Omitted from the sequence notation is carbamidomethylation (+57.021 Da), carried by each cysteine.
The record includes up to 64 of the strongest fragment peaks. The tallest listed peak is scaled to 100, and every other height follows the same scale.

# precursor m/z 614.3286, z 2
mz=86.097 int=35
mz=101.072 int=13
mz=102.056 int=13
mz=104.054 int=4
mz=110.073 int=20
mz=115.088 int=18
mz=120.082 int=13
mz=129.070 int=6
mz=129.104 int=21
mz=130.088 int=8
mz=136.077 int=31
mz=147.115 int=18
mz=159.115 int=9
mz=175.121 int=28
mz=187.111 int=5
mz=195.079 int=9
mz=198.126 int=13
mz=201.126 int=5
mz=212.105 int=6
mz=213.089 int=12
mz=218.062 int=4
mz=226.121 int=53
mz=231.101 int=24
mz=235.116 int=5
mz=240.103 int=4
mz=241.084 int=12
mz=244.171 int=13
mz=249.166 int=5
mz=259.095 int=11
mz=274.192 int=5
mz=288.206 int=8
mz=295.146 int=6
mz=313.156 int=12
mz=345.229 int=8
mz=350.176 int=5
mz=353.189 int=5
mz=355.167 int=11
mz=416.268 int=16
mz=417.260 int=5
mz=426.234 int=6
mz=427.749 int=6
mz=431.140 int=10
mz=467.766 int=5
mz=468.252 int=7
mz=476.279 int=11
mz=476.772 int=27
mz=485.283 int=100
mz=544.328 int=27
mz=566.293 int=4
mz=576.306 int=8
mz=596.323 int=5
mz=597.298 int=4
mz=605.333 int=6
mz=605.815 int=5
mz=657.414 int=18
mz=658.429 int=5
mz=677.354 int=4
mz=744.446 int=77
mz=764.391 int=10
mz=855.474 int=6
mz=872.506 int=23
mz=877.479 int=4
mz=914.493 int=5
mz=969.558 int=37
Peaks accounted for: y1+ = 175.121; y2+ = 274.192; y3+ = 345.229; y4+ = 416.268; y5+ = 544.328; y6+ = 657.414; y7+ = 744.446; y8+ = 872.506; y9+ = 969.558; y9++ = 485.283; b2+ = 259.095; y8-NH3+ = 855.474; y8-H2O++ = 427.749; y9-H2O++ = 476.279; y9-NH3++ = 476.772; b2-H2O+ = 241.084; a1+ = 102.056; a2+ = 231.101; precursor-NH3++ = 605.815; int(PQ-CO) = 198.126; int(SL) = 201.126; int(PQ) = 226.121; int(PQS-H2O) = 295.146; int(PQS) = 313.156; int(EPQ) = 355.167; imm. L/I = 86.097; imm. Q = 101.072
Suggested sequence: EEPQSLQAAVR
Est. probability: 0.99
PTMs: none
Theoretical neutral mass: 1226.6255 Da
Mass error: +13.9 ppm
Intensity explained: 65%
Backbone bonds with an ion: 9 of 10
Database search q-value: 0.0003
Order not fixed by the main ion series: none

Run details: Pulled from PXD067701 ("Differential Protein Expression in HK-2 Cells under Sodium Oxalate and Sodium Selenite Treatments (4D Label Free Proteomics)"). The sample was sourced from Homo sapiens. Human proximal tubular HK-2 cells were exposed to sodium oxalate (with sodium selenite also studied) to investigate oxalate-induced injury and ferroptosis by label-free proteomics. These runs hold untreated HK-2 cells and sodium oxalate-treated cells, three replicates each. Experimental condition: strain: HK-2; material: cells; treatment: sodium oxalate. Digestion enzyme: trypsin. Precursors were fragmented using HCD; instrument: Q Exactive.